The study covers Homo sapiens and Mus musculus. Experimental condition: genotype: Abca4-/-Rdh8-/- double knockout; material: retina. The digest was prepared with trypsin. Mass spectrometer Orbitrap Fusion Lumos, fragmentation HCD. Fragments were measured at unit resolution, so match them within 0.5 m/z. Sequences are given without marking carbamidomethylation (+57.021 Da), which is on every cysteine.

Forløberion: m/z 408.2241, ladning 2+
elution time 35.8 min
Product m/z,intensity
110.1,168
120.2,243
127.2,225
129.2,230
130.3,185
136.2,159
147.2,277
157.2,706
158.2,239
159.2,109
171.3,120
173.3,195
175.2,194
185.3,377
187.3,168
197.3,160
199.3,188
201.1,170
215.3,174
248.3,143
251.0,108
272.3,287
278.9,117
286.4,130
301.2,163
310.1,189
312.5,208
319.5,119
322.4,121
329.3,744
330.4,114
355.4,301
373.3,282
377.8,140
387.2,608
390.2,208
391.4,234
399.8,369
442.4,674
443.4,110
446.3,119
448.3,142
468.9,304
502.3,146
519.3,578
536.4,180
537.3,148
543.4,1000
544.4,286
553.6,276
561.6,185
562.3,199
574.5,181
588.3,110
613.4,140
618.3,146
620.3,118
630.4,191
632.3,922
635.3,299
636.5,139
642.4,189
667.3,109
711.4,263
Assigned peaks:
175.2  y1
272.3  y2
574.5  y6
157.2  y1-H2O
301.2  a3
329.3  y3 or b3
Best hit: IQSSAGPR (low); GDVTIGPR at M+1 (very low)
The fragments do not clearly separate these candidates.
Neutral mass: 814.434 Da